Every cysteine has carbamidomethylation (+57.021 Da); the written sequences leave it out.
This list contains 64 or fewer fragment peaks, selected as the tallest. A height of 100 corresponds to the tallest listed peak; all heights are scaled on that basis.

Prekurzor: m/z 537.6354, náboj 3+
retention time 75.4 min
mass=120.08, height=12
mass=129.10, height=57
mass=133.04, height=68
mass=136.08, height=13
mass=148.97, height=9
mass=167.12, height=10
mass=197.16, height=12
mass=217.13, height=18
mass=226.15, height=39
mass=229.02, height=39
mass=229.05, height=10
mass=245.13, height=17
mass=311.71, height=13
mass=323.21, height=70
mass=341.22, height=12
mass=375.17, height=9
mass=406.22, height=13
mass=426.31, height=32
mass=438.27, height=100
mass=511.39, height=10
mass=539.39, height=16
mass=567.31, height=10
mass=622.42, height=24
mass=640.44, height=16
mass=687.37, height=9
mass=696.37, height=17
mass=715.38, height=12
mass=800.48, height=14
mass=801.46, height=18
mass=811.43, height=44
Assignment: KIAILTCPFEPPKP
Match confidence: 99%
Chemical formula: C76H123N17O19S
Calculated monoisotopic mass: 1609.8902 Da
Precursor mass error: -3.6 ppm
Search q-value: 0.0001
Precursor neutral mass: 1609.884 Da
Interpreted peaks:
438.27 → y4
323.21 → y3-H2O
133.04 → C(cam) immonium
811.43 → y7
226.15 → y2-H2O
426.31 → b4
622.42 → b6-H2O
217.13 → PF-CO internal
245.13 → PF internal
696.37 → y6-H2O
539.39 → b5
640.44 → b6
800.48 → b7
406.22 → y7^2
311.71 → b6-H2O^2
120.08 → F immonium
341.22 → y3
511.39 → a5
567.31 → y5
375.17 → LTC internal

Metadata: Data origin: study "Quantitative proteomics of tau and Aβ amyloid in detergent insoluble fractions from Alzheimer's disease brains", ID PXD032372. Sample: Homo sapiens. Cleavage enzyme: Lys-N. The instrument in this experiment was Orbitrap Eclipse; ions were fragmented by HCD.